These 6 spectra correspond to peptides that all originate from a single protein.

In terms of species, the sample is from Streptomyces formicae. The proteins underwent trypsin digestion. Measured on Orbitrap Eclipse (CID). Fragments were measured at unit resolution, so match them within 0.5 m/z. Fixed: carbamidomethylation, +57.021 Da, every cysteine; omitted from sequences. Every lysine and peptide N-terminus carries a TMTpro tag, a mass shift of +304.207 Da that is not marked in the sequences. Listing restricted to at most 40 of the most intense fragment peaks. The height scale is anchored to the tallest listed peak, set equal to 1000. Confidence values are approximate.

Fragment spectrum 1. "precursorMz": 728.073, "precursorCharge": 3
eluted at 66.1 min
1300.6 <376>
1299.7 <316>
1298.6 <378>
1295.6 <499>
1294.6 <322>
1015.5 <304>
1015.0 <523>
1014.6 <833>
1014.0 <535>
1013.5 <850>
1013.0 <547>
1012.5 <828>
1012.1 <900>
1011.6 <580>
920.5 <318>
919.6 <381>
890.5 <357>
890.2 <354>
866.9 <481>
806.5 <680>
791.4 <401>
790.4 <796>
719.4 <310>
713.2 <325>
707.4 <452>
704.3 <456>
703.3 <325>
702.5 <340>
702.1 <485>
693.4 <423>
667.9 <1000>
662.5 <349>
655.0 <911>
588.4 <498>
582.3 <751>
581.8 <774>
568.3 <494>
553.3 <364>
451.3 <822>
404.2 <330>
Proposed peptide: VTTTVIEGGMVSDHK [99%]
Peak annotations:
1300.6 <376> (unknown)
1299.7 <316> (unknown)
1298.6 <378> (unknown)
1295.6 <499> (unknown)
1294.6 <322> (unknown)
1015.5 <304> (unknown)
1015.0 <523> (unknown)
1014.6 <833> (unknown)
1014.0 <535> (unknown)
1013.5 <850> (unknown)
1013.0 <547> (unknown)
1012.5 <828> (unknown)
1012.1 <900> (unknown)
1011.6 <580> (unknown)
920.5 <318> (unknown)
919.6 <381> (b_6)
890.5 <357> (unknown)
890.2 <354> (y_14++)
866.9 <481> (b_14++)
806.5 <680> (b_5)
791.4 <401> (y_4 M+1)
790.4 <796> (y_4)
719.4 <310> (unknown)
713.2 <325> (unknown)
707.4 <452> (b_4)
704.3 <456> (unknown)
703.3 <325> (unknown)
702.5 <340> (unknown)
702.1 <485> (unknown)
693.4 <423> (unknown)
667.9 <1000> (unknown)
662.5 <349> (unknown)
655.0 <911> (unknown)
588.4 <498> (y_2)
582.3 <751> (unknown)
581.8 <774> (b_9++)
568.3 <494> (unknown)
553.3 <364> (b_8++)
451.3 <822> (y_1)
404.2 <330> (b_1)

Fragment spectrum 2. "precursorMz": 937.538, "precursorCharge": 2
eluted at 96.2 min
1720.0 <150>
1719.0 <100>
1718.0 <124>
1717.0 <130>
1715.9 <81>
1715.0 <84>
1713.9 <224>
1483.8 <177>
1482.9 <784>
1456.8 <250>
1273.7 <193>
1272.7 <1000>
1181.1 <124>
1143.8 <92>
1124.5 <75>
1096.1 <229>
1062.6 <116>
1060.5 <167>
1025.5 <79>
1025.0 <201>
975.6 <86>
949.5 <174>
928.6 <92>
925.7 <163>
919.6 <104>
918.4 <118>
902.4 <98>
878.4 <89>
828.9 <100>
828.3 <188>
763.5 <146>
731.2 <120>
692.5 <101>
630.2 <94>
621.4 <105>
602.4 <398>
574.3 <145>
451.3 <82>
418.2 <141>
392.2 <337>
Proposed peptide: SPIPLLAFTPDAATR [99%]
Peak annotations:
1720.0 <150> (unknown)
1719.0 <100> (unknown)
1718.0 <124> (unknown)
1717.0 <130> (unknown)
1715.9 <81> (unknown)
1715.0 <84> (unknown)
1713.9 <224> (unknown)
1483.8 <177> (y_14 M+1)
1482.9 <784> (y_14)
1456.8 <250> (b_11)
1273.7 <193> (y_12 M+1)
1272.7 <1000> (y_12)
1181.1 <124> (unknown)
1143.8 <92> (b_8)
1124.5 <75> (unknown)
1096.1 <229> (unknown)
1062.6 <116> (y_10)
1060.5 <167> (unknown)
1025.5 <79> (unknown)
1025.0 <201> (unknown)
975.6 <86> (unknown)
949.5 <174> (y_9)
928.6 <92> (p-H2O++)
925.7 <163> (b_6)
919.6 <104> (unknown)
918.4 <118> (unknown)
902.4 <98> (unknown)
878.4 <89> (y_8)
828.9 <100> (unknown)
828.3 <188> (unknown)
763.5 <146> (unknown)
731.2 <120> (unknown)
692.5 <101> (unknown)
630.2 <94> (y_6)
621.4 <105> (unknown)
602.4 <398> (b_3)
574.3 <145> (a_3)
451.3 <82> (unknown)
418.2 <141> (y_4)
392.2 <337> (b_1)

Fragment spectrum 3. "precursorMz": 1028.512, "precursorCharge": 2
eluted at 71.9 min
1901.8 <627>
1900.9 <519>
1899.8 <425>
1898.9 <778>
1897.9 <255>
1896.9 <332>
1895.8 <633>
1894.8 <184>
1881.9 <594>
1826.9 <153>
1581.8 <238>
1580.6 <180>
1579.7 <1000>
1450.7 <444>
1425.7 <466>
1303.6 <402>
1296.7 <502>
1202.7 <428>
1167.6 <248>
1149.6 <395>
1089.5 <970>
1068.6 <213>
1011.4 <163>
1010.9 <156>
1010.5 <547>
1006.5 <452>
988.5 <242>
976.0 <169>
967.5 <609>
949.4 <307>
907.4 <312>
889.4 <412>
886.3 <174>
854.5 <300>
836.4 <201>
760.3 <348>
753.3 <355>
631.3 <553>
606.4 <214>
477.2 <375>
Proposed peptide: GDEFTITVEEGVQGDR [99%]
Peak annotations:
1901.8 <627> (unknown)
1900.9 <519> (unknown)
1899.8 <425> (unknown)
1898.9 <778> (unknown)
1897.9 <255> (unknown)
1896.9 <332> (unknown)
1895.8 <633> (unknown)
1894.8 <184> (unknown)
1881.9 <594> (b_15)
1826.9 <153> (unknown)
1581.8 <238> (b_12)
1580.6 <180> (y_14 M+1)
1579.7 <1000> (y_14)
1450.7 <444> (y_13)
1425.7 <466> (b_10)
1303.6 <402> (y_12)
1296.7 <502> (b_9)
1202.7 <428> (y_11)
1167.6 <248> (b_8)
1149.6 <395> (b_8-H2O)
1089.5 <970> (y_10)
1068.6 <213> (b_7)
1011.4 <163> (unknown)
1010.9 <156> (unknown)
1010.5 <547> (unknown)
1006.5 <452> (unknown)
988.5 <242> (y_9)
976.0 <169> (unknown)
967.5 <609> (b_6)
949.4 <307> (b_6-H2O)
907.4 <312> (unknown)
889.4 <412> (y_8)
886.3 <174> (unknown)
854.5 <300> (b_5)
836.4 <201> (b_5-H2O)
760.3 <348> (y_7)
753.3 <355> (b_4)
631.3 <553> (y_6)
606.4 <214> (b_3)
477.2 <375> (b_2)

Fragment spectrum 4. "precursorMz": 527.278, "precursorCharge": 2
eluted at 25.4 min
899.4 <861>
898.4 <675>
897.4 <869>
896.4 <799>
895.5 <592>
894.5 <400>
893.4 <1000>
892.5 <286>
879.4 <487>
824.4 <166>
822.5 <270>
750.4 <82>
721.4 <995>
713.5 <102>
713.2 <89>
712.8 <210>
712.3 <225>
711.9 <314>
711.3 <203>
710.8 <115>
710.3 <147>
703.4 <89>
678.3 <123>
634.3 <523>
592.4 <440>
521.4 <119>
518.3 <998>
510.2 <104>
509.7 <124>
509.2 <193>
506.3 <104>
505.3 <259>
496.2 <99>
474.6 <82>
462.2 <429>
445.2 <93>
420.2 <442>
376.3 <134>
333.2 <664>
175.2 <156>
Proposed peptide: ASEETGR [99%]
Peak annotations:
899.4 <861> (unknown)
898.4 <675> (unknown)
897.4 <869> (unknown)
896.4 <799> (unknown)
895.5 <592> (unknown)
894.5 <400> (unknown)
893.4 <1000> (unknown)
892.5 <286> (unknown)
879.4 <487> (b_6)
824.4 <166> (unknown)
822.5 <270> (b_5)
750.4 <82> (unknown)
721.4 <995> (b_4)
713.5 <102> (unknown)
713.2 <89> (unknown)
712.8 <210> (unknown)
712.3 <225> (unknown)
711.9 <314> (unknown)
711.3 <203> (unknown)
710.8 <115> (unknown)
710.3 <147> (unknown)
703.4 <89> (b_4-H2O)
678.3 <123> (y_6)
634.3 <523> (unknown)
592.4 <440> (b_3)
521.4 <119> (unknown)
518.3 <998> (p-H2O++)
510.2 <104> (unknown)
509.7 <124> (unknown)
509.2 <193> (unknown)
506.3 <104> (unknown)
505.3 <259> (unknown)
496.2 <99> (unknown)
474.6 <82> (unknown)
462.2 <429> (y_4)
445.2 <93> (y_4-NH3 or b_2-H2O)
420.2 <442> (unknown)
376.3 <134> (b_1)
333.2 <664> (y_3)
175.2 <156> (y_1)

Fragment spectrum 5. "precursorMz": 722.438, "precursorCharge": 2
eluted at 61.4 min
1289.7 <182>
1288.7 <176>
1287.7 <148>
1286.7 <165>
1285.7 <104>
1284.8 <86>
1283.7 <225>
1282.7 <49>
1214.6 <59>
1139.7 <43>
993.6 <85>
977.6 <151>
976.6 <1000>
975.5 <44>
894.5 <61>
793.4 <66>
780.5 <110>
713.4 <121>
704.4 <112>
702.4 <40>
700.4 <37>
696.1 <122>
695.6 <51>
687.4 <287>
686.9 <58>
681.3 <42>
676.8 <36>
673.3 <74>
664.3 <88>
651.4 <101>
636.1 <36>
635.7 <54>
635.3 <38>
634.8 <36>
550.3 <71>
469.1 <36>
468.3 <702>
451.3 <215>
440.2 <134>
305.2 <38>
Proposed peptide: YPVETVK [99%]
Peak annotations:
1289.7 <182> (unknown)
1288.7 <176> (unknown)
1287.7 <148> (unknown)
1286.7 <165> (unknown)
1285.7 <104> (unknown)
1284.8 <86> (unknown)
1283.7 <225> (unknown)
1282.7 <49> (unknown)
1214.6 <59> (unknown)
1139.7 <43> (unknown)
993.6 <85> (b_6)
977.6 <151> (y_6 M+1)
976.6 <1000> (y_6)
975.5 <44> (b_6-H2O)
894.5 <61> (b_5)
793.4 <66> (b_4)
780.5 <110> (y_4)
713.4 <121> (p-H2O++)
704.4 <112> (unknown)
702.4 <40> (unknown)
700.4 <37> (unknown)
696.1 <122> (unknown)
695.6 <51> (unknown)
687.4 <287> (unknown)
686.9 <58> (unknown)
681.3 <42> (unknown)
676.8 <36> (unknown)
673.3 <74> (unknown)
664.3 <88> (b_3)
651.4 <101> (y_3)
636.1 <36> (unknown)
635.7 <54> (unknown)
635.3 <38> (unknown)
634.8 <36> (unknown)
550.3 <71> (y_2)
469.1 <36> (b_1 M+1)
468.3 <702> (b_1)
451.3 <215> (y_1)
440.2 <134> (a_1)
305.2 <38> (unknown)

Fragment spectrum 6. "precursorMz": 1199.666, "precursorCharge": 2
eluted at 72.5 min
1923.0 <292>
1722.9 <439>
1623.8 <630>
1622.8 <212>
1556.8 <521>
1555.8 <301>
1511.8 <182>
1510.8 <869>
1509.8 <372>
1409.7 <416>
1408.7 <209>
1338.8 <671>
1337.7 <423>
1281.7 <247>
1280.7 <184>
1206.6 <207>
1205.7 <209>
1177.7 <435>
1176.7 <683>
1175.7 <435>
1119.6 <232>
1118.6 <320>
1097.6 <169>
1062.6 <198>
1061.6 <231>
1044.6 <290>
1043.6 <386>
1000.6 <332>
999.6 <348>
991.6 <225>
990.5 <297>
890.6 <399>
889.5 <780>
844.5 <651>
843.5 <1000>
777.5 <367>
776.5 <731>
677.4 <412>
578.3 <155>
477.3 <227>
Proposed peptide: GDTVVITAGSPPGVPGSTNLVR [99%]
Peak annotations:
1923.0 <292> (unknown)
1722.9 <439> (unknown)
1623.8 <630> (unknown)
1622.8 <212> (y_17)
1556.8 <521> (unknown)
1555.8 <301> (b_14)
1511.8 <182> (unknown)
1510.8 <869> (unknown)
1509.8 <372> (y_16)
1409.7 <416> (unknown)
1408.7 <209> (y_15)
1338.8 <671> (unknown)
1337.7 <423> (y_14)
1281.7 <247> (unknown)
1280.7 <184> (y_13)
1206.6 <207> (unknown)
1205.7 <209> (b_10)
1177.7 <435> (y_12-NH3 M+1)
1176.7 <683> (y_12-NH3)
1175.7 <435> (unknown)
1119.6 <232> (b_9 M+1)
1118.6 <320> (b_9)
1097.6 <169> (unknown)
1062.6 <198> (b_8 M+1)
1061.6 <231> (b_8)
1044.6 <290> (b_8-H2O M+1)
1043.6 <386> (b_8-H2O)
1000.6 <332> (unknown)
999.6 <348> (y_10)
991.6 <225> (b_7 M+1)
990.5 <297> (b_7)
890.6 <399> (b_6 M+1)
889.5 <780> (b_6)
844.5 <651> (y_8 M+1)
843.5 <1000> (y_8)
777.5 <367> (b_5 M+1)
776.5 <731> (b_5)
677.4 <412> (b_4)
578.3 <155> (b_3)
477.3 <227> (b_2)

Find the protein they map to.
Pyruvate kinase (KY5_1972c, A0A291Q5B4).

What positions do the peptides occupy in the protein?
ASEETGR (53-59), GDEFTITVEEGVQGDR (87-102), VTTTVIEGGMVSDHK (141-155), YPVETVK (318-324), SPIPLLAFTPDAATR (392-406), GDTVVITAGSPPGVPGSTNLVR (446-467).

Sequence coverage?
82 of 478 amino acid residues (17%).